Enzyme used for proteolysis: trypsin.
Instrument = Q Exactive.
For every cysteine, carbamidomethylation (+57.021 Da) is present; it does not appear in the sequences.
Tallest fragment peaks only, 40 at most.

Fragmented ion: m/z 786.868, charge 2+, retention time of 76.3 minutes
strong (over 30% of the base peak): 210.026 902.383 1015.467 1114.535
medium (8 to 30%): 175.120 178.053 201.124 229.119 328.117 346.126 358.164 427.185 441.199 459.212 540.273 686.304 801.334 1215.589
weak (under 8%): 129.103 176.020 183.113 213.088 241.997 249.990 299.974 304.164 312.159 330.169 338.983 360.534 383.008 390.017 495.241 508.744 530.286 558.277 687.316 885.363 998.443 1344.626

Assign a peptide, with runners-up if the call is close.
LDETVITDNMHER
Posterior probability: 99%

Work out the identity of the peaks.
ion	m/z
y1	175.120
y2	304.164
y5	686.304
y6	801.334
y7	902.383
y8	1015.467
y9	1114.535
y10	1215.589
y11	1344.626
b2	229.119
b3	358.164
b4	459.212
b5	558.277
y7-NH3	885.363
y8-NH3	998.443
b4-H2O	441.199
b5-H2O	540.273
a2	201.124
a3	330.169
a5	530.286
int. DET-H2O	328.117
int. DET	346.126